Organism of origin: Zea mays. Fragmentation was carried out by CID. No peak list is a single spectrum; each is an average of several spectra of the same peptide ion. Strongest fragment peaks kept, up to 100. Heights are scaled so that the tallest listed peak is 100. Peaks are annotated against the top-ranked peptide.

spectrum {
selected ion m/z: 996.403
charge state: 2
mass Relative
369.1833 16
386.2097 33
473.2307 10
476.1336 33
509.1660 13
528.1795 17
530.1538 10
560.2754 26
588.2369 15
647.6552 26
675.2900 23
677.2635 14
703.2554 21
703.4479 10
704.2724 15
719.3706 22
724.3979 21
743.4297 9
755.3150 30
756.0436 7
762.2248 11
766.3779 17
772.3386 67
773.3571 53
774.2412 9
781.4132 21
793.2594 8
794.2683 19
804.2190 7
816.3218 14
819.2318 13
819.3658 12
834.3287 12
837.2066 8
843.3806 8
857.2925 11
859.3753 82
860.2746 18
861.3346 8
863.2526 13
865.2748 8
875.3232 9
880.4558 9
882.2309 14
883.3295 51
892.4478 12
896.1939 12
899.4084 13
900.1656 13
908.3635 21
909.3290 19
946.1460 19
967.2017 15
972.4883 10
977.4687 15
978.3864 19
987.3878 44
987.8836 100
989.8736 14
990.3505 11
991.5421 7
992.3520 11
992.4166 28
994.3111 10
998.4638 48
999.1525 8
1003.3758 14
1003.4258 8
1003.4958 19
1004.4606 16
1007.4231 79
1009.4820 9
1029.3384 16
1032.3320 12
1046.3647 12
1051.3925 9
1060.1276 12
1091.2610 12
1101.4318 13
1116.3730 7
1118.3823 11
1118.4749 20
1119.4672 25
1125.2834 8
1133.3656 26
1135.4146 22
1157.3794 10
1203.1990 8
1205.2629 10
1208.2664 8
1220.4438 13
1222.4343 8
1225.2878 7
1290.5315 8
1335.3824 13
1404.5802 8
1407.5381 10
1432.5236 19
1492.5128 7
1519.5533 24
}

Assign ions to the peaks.
y3 +PNR at 386.2097 | y4 +S at 473.2307 | y5 +S at 560.2754 | y6 +D at 675.2900 | y7 +P at 772.3386 | y8 +S at 859.3753 | y10 +GS at 1003.4258 | y11 +D at 1118.4749 | y14 +DGN at 1404.5802 | b5 at 588.2369 | b6 +D at 703.2554 | b10 at 1046.3647 | b11 +S at 1133.3656 | b12 +S at 1220.4438 | b14 +PD at 1432.5236 | b15 +S at 1519.5533 | y3-NH3 at 369.1833 | y7-NH3 at 755.3150 | y11-NH3 at 1101.4318 | y16-H2O++ at 816.3218 | b8-NH3 at 857.2925 | b10-NH3 at 1029.3384 | b11-NH3 at 1116.3730 | prec-H2O++ at 987.3878 | prec-NH3++ at 987.8836 | internal DNMD at 476.1336 | y11 M+1 at 1119.4672

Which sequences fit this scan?
NIDNMDGNDGSSPDSSPNR (confident, 99%)

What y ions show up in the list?
y3, y4, y5, y6, y7, y8, y10, y11 and y14.

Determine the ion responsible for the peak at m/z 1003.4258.
That peak, m/z 1003.4258, is y10: the last 10 residues (GSSPDSSPNR), charge 1+.